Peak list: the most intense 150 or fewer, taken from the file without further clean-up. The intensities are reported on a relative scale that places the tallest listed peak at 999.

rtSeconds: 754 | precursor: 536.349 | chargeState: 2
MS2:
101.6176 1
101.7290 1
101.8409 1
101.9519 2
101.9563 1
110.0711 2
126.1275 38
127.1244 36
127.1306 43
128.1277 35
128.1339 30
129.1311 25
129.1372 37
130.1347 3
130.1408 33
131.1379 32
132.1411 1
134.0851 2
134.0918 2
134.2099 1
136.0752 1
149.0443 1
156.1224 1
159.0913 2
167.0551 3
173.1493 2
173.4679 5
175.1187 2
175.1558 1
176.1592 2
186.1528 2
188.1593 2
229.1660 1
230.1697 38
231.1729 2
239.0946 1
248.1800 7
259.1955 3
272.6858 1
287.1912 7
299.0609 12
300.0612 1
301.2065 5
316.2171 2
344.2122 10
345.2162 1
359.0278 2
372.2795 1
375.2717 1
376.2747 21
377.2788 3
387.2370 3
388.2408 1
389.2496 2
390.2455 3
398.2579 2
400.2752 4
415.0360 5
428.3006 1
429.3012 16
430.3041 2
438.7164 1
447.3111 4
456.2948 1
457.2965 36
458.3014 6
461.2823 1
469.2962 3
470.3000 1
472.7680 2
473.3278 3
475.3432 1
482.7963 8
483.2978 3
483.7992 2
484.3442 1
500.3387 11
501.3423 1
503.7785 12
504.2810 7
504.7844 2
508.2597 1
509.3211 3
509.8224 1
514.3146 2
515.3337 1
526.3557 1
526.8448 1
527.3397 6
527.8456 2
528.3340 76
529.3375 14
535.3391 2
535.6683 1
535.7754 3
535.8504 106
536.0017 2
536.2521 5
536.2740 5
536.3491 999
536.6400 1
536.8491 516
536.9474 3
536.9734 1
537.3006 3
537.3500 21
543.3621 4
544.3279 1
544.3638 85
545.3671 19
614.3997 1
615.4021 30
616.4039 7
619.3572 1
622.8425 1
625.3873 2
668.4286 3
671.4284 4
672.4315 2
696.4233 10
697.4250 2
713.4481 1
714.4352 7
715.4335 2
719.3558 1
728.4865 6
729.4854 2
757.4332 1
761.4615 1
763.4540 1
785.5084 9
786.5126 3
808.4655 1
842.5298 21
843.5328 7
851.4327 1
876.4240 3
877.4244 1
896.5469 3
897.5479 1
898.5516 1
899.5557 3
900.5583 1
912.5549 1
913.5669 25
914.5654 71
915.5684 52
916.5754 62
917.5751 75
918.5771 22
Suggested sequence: [+229.1629]-GGLAPAK[+229.1629]
Match confidence: confident
Mods: a TMT 6/10/11-plex tag on the N-terminus and a TMT 6/10/11-plex tag on K7
Share of listed intensity explained: 77%
Cleavages seen: 6 of 6
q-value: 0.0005
Species: Chaetomium thermophilum
Measured neutral mass: 1070.683 Da
Peak annotations: 536.3491 = precursor²⁺ | 536.8491 = precursor²⁺ 13C | 544.3638 = y3 | 528.3340 = b4 | 127.1306 = reporter | 126.1275 = reporter | 230.1697 = tag ion | 129.1372 = reporter | 127.1244 = reporter | 457.2965 = b3 | 128.1277 = reporter | 130.1408 = reporter | 131.1379 = reporter | 615.4021 = y4 | 128.1339 = reporter | 129.1311 = reporter | 376.2747 = y1 | 545.3671 = y3 13C | 429.3012 = a3 | 529.3375 = b4 13C | 500.3387 = a4 | 344.2122 = b2 | 696.4233 = b6 | 785.5084 = y6 | 616.4039 = y4 13C | 287.1912 = b1 | 458.3014 = b3 13C | 527.3397 = precursor-H2O²⁺ | 728.4865 = y5 | 447.3111 = y2 | 786.5126 = y6 13C | 377.2788 = y1 13C | 130.1347 = reporter | 259.1955 = a1 | 668.4286 = a6 | 231.1729 = tag ion 13C | 625.3873 = b5 | 697.4250 = b6 13C | 430.3041 = a3 13C | 729.4854 = y5 13C | 316.2171 = a2 | 527.8456 = precursor-H2O²⁺ 13C | 526.3557 = y3-H2O | 501.3423 = a4 13C | 345.2162 = b2 13C | 132.1411 = reporter 13C

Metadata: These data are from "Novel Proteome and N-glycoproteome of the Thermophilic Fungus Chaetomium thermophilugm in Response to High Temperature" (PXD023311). Species: Thermochaetoides thermophila. Experimental condition: strain: CGMCC 3.17990; material: mycelium; medium: CCM medium; time: 3 days growth; temperature: 30, 50 and 55 °C mixed in one TMT set; fraction: 16. The digestion used trypsin. Instrument: Q Exactive Plus; fragmentation: HCD.